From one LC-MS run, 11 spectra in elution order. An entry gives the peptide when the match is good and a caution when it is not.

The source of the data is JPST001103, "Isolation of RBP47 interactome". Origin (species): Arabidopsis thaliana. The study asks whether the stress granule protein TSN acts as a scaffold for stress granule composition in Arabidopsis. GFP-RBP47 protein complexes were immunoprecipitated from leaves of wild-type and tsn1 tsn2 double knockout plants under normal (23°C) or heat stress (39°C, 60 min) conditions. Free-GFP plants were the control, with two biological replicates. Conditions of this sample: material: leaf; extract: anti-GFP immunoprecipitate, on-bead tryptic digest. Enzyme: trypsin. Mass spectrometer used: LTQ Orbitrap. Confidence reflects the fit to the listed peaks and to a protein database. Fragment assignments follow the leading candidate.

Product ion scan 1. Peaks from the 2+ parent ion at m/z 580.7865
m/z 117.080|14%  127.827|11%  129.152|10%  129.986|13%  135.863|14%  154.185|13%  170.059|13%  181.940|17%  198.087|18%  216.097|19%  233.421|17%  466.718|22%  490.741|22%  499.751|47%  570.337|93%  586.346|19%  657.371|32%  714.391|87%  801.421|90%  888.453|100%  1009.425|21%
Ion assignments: y5 at 570.337, y6 +S at 657.371, y7 +G at 714.391, y8 +S at 801.421, y9 +S at 888.453, y10-H2O^2 at 499.751, internal-SQ-H2O at 198.087, internal-SQ at 216.097
Likeliest peptide: GSQSSGSPINAR
Conf.: 90%
Bonds covered: 5 of 11
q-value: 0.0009

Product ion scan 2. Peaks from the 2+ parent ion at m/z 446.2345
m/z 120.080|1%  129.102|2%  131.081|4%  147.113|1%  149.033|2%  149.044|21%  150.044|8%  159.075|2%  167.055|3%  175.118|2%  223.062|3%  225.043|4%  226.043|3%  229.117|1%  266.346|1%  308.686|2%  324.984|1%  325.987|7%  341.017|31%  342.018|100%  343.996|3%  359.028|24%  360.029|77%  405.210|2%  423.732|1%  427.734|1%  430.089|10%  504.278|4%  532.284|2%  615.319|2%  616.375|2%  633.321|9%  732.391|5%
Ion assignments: y1 +R at 175.118, y3 +TE at 405.210, y4 +V at 504.278, y5 +E at 633.321, y6 +V at 732.391, b2 +SA at 159.075, a2 at 131.081
Likeliest peptide: SAVEVTER via the M+1 peak
Conf.: 90%
Bonds covered: 5 of 7
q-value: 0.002

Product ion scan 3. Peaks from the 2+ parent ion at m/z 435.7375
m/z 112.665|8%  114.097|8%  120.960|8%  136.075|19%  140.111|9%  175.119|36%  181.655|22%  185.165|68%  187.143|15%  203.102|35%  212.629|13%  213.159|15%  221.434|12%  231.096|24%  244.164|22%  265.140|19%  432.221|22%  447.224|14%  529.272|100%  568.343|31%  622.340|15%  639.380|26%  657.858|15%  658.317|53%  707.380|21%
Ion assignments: y1 +R at 175.119, y3 +EQ at 432.221, y4 +P at 529.272, y4^2 at 265.140, y5 +E at 658.317, b2 +IV at 213.159, a2 at 185.165
Likeliest peptide: IVEPEQR
Conf.: 95%
Bonds covered: 4 of 6
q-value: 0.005

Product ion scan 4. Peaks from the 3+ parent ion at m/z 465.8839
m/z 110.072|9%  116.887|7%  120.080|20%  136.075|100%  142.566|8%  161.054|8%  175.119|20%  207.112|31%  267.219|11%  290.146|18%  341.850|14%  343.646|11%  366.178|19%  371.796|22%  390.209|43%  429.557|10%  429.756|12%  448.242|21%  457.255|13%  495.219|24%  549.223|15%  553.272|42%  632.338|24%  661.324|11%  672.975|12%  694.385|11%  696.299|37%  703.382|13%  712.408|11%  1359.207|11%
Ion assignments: y1 +R at 175.119, y3 +SQ at 390.209, y4 +Y at 553.272, b3 +LDH at 366.178, b4 +E at 495.219, imm H at 110.072, imm Y at 136.075
Likeliest peptide: LDHEPSYYSQR via the M+1 peak
Conf.: 99%
Bonds covered: 5 of 10
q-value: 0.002

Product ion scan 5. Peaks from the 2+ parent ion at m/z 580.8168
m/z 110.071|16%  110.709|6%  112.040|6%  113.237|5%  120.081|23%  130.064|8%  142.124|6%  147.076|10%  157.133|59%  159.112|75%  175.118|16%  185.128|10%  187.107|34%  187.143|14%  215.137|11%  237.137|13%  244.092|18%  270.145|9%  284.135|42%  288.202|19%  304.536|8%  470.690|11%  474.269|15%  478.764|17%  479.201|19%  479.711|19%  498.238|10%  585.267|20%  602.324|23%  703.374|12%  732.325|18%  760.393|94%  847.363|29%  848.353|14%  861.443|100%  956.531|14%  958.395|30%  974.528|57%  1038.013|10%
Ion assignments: y1 +R at 175.118, y2 +I at 288.202, y4 +GE at 474.269, y5 +Q at 602.324, y6 +T at 703.374, y7 +G at 760.393, y8 +T at 861.443, y9 +L at 974.528, b2 +SV at 187.107, y9-H2O^2 at 478.764, a2 at 159.112, internal-LT-CO at 187.143, internal-LT at 215.137
Likeliest peptide: SVLTGTQGEIR
Conf.: 99%
Bonds covered: 8 of 10
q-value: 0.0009

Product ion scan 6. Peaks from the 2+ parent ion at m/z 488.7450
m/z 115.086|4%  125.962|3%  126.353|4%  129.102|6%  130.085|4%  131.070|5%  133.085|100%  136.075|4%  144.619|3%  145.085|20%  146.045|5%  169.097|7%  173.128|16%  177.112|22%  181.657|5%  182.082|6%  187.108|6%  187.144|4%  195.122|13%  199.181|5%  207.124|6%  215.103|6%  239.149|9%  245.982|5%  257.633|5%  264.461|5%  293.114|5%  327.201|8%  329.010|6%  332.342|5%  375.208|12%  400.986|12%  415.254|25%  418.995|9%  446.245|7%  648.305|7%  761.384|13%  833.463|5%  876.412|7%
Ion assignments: y3 +PMK at 375.208, y4 +A at 446.245, y6 +SD at 648.305, y7 +L at 761.384, y8 +D at 876.412, b2 +VD at 215.103, y1-H2O at 129.102, y1-NH3 at 130.085, a2 at 187.108
Likeliest peptide: VDLSDAPMK via the M+1 peak
Conf.: 99%
Bonds covered: 5 of 8
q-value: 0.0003

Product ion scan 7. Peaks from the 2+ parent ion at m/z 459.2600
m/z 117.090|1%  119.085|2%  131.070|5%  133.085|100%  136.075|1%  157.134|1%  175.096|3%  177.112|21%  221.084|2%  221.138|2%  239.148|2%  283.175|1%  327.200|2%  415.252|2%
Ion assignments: no ion series assigned
Likeliest peptide: LGGSSSALPK via the M+1 peak
Conf.: 40%

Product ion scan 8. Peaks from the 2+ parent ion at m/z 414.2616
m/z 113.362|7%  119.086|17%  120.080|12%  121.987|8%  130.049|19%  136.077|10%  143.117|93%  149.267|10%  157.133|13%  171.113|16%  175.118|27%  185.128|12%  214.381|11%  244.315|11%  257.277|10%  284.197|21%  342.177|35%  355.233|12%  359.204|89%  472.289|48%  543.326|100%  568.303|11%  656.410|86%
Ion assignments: y1 +R at 175.118, y5 at 543.326, y6 +I at 656.410, b2 +AV at 171.113, b3 +I at 284.197, a2 at 143.117
Likeliest peptide: AVILSPAR via the M+1 peak
Conf.: 40%

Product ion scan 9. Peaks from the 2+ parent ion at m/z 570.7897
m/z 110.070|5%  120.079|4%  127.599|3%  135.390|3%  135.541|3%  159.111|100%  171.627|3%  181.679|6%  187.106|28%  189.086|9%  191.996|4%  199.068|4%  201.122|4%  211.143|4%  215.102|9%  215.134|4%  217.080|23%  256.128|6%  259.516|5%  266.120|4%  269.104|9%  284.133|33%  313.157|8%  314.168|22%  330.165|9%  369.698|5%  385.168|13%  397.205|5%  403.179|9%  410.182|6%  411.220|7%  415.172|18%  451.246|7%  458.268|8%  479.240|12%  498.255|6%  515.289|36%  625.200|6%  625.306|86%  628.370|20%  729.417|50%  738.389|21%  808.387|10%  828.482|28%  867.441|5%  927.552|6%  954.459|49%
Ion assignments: y2 +HQ at 284.133, y3 +M at 415.172, y5 +PI at 625.306, y5^2 at 313.157, y6 +L at 738.389, y6^2 at 369.698, y8 +SE at 954.459, b2 +SV at 187.106, b4 +SE at 403.179, y2-H2O at 266.120, b3-H2O at 256.128, b4-H2O at 385.168, b5-H2O at 498.255, a2 at 159.111, internal-SE-CO at 189.086, internal-SE-H2O at 199.068, internal-LP at 211.143, internal-SE at 217.080, internal-MH at 269.104, internal-SEL at 330.165, internal-PIMH at 479.240, imm H at 110.070
Likeliest peptide: SVSELPIMHQ
Conf.: 99%
Bonds covered: 5 of 9
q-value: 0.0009

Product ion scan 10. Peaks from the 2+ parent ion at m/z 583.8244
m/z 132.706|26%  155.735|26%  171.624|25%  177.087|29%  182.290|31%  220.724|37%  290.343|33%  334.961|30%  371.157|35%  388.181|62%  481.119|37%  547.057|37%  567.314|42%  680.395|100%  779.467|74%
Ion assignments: y2 +SA at 177.087, y4 +PN at 388.181, b5 at 567.314, b6 +I at 680.395, b7 +V at 779.467, y4-NH3 at 371.157
Likeliest peptide: VPQLEIVPNSA
Conf.: 90%
Bonds covered: 4 of 10
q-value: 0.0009
From protein: Alpha-S1-casein (CSN1S1, P02662)

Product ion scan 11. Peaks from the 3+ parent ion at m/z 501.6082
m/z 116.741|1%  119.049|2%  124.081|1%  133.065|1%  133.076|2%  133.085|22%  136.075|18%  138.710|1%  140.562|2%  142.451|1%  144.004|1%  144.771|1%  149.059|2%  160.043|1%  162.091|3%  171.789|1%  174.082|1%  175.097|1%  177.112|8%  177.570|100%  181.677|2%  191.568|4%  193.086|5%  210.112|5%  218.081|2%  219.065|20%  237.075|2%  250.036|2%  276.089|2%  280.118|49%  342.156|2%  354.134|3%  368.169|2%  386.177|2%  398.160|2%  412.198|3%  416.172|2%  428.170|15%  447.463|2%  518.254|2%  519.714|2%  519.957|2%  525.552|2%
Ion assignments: no ion series assigned
Likeliest peptide: unidentified